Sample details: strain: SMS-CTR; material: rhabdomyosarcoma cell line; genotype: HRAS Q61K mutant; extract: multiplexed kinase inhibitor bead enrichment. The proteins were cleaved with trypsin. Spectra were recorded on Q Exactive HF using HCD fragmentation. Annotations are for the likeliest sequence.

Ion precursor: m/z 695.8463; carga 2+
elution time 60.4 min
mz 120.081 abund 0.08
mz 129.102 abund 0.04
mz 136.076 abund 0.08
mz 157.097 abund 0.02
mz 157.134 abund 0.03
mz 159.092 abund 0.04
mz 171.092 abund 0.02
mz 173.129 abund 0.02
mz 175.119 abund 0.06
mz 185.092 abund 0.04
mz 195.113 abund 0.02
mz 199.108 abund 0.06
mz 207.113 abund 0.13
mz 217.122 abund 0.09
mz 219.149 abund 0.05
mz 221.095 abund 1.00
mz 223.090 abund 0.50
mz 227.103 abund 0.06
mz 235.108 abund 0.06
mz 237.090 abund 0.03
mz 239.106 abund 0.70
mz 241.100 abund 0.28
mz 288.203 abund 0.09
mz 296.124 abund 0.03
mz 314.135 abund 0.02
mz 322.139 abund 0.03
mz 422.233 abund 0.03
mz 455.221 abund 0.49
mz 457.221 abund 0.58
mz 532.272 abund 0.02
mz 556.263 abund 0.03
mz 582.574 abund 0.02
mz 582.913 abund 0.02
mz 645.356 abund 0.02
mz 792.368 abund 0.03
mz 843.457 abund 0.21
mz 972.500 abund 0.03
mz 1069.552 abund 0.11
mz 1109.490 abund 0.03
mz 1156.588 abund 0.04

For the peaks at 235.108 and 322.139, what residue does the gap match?
Gap: 87.031 | Match: serine (S) | Residue mass: 87.032

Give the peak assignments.
175.119 y1, 288.203 y2, 532.272 y4, 645.356 y5, 843.457 y7, 422.233 y7(2+), 972.500 y8, 1069.552 y9, 1156.588 y10, 235.108 b2, 322.139 b3, 207.113 a2, 120.081 immonium F

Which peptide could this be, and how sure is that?
- SFSPEPTLEDIR | confident, 99%

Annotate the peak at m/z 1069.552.
What appears at m/z 1069.552 is y9, namely the last 9 residues (PEPTLEDIR), charge 1+.

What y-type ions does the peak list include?
y1, y2, y4, y5, y7, y8, y9 and y10.

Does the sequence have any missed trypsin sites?
Missed sites: 0.

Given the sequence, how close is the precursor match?
Calc. m/z 695.8461, error +0.3 ppm.